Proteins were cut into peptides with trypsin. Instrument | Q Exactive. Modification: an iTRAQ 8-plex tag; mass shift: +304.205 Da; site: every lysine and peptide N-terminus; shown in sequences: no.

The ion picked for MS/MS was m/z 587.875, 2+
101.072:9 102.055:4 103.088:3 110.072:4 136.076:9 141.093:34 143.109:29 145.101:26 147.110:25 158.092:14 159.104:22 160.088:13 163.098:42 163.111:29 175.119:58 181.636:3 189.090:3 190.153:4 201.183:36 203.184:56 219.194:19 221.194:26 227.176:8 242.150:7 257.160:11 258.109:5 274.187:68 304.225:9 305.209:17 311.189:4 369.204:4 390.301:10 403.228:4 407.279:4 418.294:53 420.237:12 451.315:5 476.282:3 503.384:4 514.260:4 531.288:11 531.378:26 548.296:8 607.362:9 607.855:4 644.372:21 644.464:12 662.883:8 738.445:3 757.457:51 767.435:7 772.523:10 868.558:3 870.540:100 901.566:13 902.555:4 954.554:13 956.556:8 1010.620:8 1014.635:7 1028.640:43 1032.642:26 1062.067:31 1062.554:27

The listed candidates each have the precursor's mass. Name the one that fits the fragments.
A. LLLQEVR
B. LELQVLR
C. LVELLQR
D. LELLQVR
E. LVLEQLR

Result: A, LLLQEVR. In terms of matched b and y ions, the counts are 11 for A, 3 for B, 3 for C, 5 for D and 3 for E.

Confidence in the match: 99%
What each peak is:
274.19	y2+
175.12	y1+
418.29	b1+
757.46	y6+
531.38	b2+
644.37	y5+
158.09	y1-NH3+
901.57	b5+
644.46	b3+
531.29	y4+
257.16	y2-NH3+
390.30	a1+
772.52	b4+
101.07	Imm-Q
102.06	Imm-E
403.23	y3+
514.26	y4-NH3+
503.38	a2+